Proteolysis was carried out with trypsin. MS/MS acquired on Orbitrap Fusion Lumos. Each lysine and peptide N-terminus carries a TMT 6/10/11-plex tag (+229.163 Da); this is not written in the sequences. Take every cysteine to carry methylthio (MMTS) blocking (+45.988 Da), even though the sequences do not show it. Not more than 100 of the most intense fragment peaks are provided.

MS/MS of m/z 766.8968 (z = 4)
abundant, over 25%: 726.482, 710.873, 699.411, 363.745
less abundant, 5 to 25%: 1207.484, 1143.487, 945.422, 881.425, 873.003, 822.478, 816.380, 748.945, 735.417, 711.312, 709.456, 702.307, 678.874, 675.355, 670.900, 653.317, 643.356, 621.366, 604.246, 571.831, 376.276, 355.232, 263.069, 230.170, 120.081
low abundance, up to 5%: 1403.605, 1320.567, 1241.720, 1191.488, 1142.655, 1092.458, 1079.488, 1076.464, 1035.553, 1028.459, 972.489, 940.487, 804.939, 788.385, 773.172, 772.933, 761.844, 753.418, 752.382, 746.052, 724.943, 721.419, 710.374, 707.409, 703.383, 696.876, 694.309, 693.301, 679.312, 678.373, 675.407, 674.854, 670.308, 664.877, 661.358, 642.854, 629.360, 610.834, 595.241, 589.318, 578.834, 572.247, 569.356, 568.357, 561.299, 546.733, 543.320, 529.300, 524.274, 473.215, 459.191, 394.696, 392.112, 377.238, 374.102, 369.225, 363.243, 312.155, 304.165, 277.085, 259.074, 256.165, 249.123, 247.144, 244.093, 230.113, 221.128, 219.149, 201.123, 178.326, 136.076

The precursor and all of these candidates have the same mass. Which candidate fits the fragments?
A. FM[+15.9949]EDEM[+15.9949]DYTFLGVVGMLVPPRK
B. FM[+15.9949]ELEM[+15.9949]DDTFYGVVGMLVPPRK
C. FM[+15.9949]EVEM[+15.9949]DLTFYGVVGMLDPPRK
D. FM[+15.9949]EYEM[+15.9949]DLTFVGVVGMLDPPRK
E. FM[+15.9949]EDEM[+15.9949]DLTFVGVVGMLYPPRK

FM[+15.9949]EYEM[+15.9949]DLTFVGVVGMLDPPRK, candidate D.

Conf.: high, 99%
Labelled peaks: 363.745: y4^2, 726.482: y4, 699.411: y11^2, 945.422: b5, 816.380: b4, 748.945: y12^2, 571.831: y8^2, 653.317: b3, 120.081: immonium F, 1207.484: b7, 621.366: y9^2, 376.276: y1, 230.170: intact tag, 822.478: y13^2, 709.456: y4-NH3, 873.003: y14^2, 1143.487: b7-CH4SO, 670.900: y10^2, 263.069: int(M[+15.9949]D), 881.425: b5-CH4SO, 355.232: y4-NH3^2, 1092.458: b6, 221.128: int(TF-CO), 219.149: int(FV-CO), 524.274: b2, 374.102: int(EM[+15.9949]D-H2O), 136.076: immonium Y, 1142.655: y8, 392.112: int(EM[+15.9949]D), 543.320: y7^2, 589.318: b3-CH4SO, 1403.605: b9-H2O, 304.165: int(FVG), 259.074: int(M[+15.9949]E-H2O), 249.123: int(TF), 788.385: a4, 752.382: b4-CH4SO, 277.085: int(M[+15.9949]E), 377.238: b1, 1028.459: b6-CH4SO, 256.165: int(VGV), 1241.720: y9, 1320.567: b8, 247.144: int(FV)